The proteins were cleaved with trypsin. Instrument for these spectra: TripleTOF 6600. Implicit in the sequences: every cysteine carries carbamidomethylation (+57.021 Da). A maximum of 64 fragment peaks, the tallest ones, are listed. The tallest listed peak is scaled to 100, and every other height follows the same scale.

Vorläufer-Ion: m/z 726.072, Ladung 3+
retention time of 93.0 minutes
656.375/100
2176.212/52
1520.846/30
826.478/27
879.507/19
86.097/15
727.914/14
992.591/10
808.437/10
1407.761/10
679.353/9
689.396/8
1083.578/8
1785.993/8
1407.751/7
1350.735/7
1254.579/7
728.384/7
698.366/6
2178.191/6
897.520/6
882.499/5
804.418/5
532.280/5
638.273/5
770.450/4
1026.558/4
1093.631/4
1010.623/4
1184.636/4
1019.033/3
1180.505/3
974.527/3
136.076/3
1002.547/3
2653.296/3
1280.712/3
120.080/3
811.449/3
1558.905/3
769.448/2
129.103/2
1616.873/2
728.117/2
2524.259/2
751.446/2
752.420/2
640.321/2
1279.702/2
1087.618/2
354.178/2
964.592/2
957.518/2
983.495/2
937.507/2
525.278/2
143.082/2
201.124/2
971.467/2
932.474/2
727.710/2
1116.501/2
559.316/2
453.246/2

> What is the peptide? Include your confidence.
1) VRPGDILGALTGEAGIPGAQVGK	99%

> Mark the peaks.
86.097 immonium L/I
120.080 b2-NH3 2+
129.103 y1-H2O
354.178 int(PGAQ)
453.246 int(PGAQV)
525.278 b5
559.316 y6
656.375 y7
751.446 b7
752.420 y8-NH3
769.448 y8
826.478 y9
879.507 b9
897.520 y10
937.507 b20 2+
964.592 a10
992.591 b10
1026.558 y11
1083.578 y12
1093.631 b11
1184.636 y13
1279.702 b13
1280.712 b13 isotope
1350.735 b14
1407.761 b15
1520.846 b16
2176.212 parent

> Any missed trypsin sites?
Missed cleavages: none.